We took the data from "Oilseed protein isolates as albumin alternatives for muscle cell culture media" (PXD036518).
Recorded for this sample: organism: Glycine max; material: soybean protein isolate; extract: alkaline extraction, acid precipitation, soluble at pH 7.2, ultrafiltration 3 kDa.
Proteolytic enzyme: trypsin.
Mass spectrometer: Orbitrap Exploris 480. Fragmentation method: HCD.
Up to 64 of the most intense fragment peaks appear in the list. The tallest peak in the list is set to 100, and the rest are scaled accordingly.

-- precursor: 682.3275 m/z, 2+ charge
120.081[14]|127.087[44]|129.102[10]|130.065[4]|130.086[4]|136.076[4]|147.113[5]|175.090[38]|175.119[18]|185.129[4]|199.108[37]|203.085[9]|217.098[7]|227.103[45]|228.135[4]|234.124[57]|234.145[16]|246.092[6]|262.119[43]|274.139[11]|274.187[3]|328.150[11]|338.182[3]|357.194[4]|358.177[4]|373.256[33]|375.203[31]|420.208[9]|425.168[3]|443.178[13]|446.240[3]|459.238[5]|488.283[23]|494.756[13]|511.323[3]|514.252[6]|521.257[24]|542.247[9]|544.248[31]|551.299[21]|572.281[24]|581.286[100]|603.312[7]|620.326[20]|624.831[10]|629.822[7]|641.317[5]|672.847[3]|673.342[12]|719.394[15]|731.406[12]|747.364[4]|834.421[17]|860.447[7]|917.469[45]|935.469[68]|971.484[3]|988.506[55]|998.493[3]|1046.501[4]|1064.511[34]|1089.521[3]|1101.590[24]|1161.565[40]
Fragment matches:
  147.113 y1
  234.145 y2
  420.208 y4
  521.257 y5
  620.326 y6
  719.394 y7
  834.421 y8
  935.469 y9
  1064.511 y10
  1161.565 y11
  581.286 y11++
  203.085 b2
  129.102 y1-H2O
  130.086 y1-NH3
  459.238 y9-H2O++
  1046.501 y10-H2O
  572.281 y11-H2O++
  175.090 a2
  199.108 int PE-CO
  227.103 int PE
  328.150 int PET
  443.178 int PETD
  542.247 int PETDV
  641.317 int PETDVV
Best hit: AMPETDVVTGESK
Certainty: fairly confident
Lower-ranked matches: nothing close
Modifications: none | Formula: C56H94N14O23S | Backbone bonds with an ion: 10 of 12 | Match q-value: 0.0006